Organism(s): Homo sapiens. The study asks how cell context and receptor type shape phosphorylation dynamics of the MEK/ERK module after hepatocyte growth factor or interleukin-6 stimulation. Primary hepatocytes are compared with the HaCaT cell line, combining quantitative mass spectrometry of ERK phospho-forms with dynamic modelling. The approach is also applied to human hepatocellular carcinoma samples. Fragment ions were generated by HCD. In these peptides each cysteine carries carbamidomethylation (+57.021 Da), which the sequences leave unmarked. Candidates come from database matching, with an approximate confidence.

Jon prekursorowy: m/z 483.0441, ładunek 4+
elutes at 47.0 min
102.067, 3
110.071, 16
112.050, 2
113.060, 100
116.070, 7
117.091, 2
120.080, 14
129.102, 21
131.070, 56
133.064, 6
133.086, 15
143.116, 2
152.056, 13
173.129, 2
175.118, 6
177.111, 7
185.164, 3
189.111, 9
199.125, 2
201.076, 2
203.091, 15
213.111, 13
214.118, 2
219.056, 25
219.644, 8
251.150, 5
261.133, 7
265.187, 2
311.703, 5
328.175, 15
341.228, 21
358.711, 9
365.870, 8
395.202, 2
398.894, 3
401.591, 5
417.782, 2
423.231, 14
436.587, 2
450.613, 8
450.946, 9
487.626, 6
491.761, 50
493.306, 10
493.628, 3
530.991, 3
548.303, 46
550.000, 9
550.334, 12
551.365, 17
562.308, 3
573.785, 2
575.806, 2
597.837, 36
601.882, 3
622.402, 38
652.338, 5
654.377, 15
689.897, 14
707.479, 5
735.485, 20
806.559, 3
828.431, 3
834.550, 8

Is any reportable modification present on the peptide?
No modification to report.

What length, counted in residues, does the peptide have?
Residues: 18.

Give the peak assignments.
110.071	imm(H)
175.118	y1
219.644	b4 2+
251.150	internal-LH
311.703	b6 2+
328.175	y9 3+
341.228	b3
358.711	y7 2+
365.870	y10 3+
398.894	y11 3+
417.782	b8 2+
423.231	y8 2+
436.587	y12 3+
491.761	y9 2+
548.303	y10 2+
551.365	b5
597.837	y11 2+
622.402	b6
654.377	y12 2+
689.897	y13 2+
735.485	b7
806.559	a8
828.431	y8-NH3
834.550	b8

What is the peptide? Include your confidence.
- RALPLALVLHELGAGRSR (99%)

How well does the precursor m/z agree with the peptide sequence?
Using the theoretical m/z of 483.0431, one obtains an error of +2.1 ppm.

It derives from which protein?
Thymidine phosphorylase (TYMP, P19971), residues 393 to 410.

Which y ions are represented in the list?
y1, y7, y8, y9, y10, y11, y12 and y13.

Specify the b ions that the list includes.
b3, b4, b5, b6, b7 and b8.